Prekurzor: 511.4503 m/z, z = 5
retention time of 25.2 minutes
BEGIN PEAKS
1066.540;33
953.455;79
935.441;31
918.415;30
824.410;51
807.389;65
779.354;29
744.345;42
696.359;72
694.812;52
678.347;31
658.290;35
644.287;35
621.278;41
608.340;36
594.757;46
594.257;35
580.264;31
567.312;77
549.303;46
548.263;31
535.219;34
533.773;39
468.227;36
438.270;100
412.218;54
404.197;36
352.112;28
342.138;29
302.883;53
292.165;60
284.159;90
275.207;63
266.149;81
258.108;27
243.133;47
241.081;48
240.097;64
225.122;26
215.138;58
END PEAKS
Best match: (ac)-LQQFFNHHM(ox)FVLEQEEYKK [85%]; something unlisted [15%]
Modified residues: acetylation on the N-terminus and oxidation on M9 | Formula: C118H169N29O33S | Precursor mass error: -0.3 ppm | Matched intensity: 74% | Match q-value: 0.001 | Observed mass: 2552.215 Da | Order taken from the database: L1-Q2, F4-M9
Identified fragments: y3 438.270 | b2 284.159 | b2-18 266.149 | y7 953.455 | y4 567.312 | y5 696.359 | y6-17 807.389 | EQ-18 internal 240.097 | y2 275.207 | YK internal 292.165 | LE-28 internal 215.138 | b3 412.218 | b10^2 694.812 | y6 824.410 | LE internal 243.133 | y4-18 549.303 | b11^2 744.345 | b9^2 621.278 | y8^2 533.773 | y6-17^2 404.197 | y7-18^2 468.227 | y8 1066.540 | y7-18 935.441 | y5-18 678.347 | EQ internal 258.108 | LE-18 internal 225.122

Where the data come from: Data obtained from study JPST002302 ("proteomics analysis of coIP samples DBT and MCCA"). The analysed material came from Mus musculus. Co-immunoprecipitation proteomics from mouse hearts to examine interaction partners of BCKDH complex component DBT and of MCCA in wild type versus mitolnc-deficient mice. Specific antibody pull-downs are compared with IgG control pull-downs, with three biological replicates per group, each analysed as several runs. Conditions of this sample: genotype: wild type; treatment: anti-MCCA antibody pull-down. Peptides were produced with trypsin as the protease. Recorded with HCD fragmentation (instrument: Q Exactive).